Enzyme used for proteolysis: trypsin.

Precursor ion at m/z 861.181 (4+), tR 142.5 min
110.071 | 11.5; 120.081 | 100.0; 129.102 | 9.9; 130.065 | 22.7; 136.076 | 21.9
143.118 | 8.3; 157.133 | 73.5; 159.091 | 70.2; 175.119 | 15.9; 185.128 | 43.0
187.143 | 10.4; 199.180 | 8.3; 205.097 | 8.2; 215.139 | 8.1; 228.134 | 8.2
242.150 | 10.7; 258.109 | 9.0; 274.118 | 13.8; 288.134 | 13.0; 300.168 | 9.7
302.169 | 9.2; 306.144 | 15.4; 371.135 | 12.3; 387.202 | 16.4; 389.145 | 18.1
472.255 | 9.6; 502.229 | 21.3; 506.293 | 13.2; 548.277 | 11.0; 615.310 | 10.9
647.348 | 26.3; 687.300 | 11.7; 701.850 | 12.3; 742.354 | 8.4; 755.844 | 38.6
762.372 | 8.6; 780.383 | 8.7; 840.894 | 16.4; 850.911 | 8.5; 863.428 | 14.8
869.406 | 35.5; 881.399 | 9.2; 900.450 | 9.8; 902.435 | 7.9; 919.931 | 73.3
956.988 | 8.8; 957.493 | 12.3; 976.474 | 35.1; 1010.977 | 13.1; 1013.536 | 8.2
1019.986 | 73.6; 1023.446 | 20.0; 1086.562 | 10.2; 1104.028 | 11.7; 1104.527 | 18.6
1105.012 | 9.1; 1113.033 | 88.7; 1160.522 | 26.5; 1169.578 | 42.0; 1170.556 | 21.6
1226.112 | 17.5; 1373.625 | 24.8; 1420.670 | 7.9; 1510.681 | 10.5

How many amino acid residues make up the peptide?
Residue count: 32.

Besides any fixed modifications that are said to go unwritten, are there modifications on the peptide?
Yes, record carbamidomethylation on C24.

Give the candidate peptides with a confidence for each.
ALFGTIDSWLIWSLTGGIHGGVHC(+57.02)TDVTNASR
Confidence in the match: near certain, 99%

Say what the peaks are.
imm(F) at 120.08; y21++ at 1113.03; y20++ at 1019.99; a2 at 157.13; y18++ at 919.93; imm(W) at 159.09; b2 at 185.13; y22++ at 1169.58; y14++ at 755.84; y17++ at 869.41; y19++ at 976.47; y10 at 1160.52; y6 at 647.35; y13 at 1373.63; internal-IDSW at 502.23; y9 at 1023.45; y21-NH3++ at 1104.53; internal-DSW at 389.15; y23++ at 1226.11; y16++ at 840.89; internal-SWL at 387.20; y1 at 175.12; internal-FGT at 306.14; y8 at 863.43; internal-SW at 274.12; y20-H2O++ at 1010.98; internal-FGT-H2O at 288.13; internal-DSW-H2O at 371.14; y21-H2O++ at 1104.03; imm(H) at 110.07; y5 at 548.28; y14 at 1510.68; internal-TI-CO at 187.14; b10-H2O at 1086.56; internal-WL at 300.17; b5-H2O at 472.26; internal-SLT at 302.17; y7 at 762.37; y21+++ at 742.35; internal-GGI at 228.13; internal-FG at 205.10; internal-TI at 215.14

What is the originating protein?
Glycerol kinase (Gk, Q64516), residues 173 to 204.

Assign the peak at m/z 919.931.
Peak m/z 919.931 -> y18++: the last 18 residues (TGGIHGGVHCTDVTNASR), charge 2+.

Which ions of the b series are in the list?
b2.

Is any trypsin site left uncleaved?
Missed sites: 0.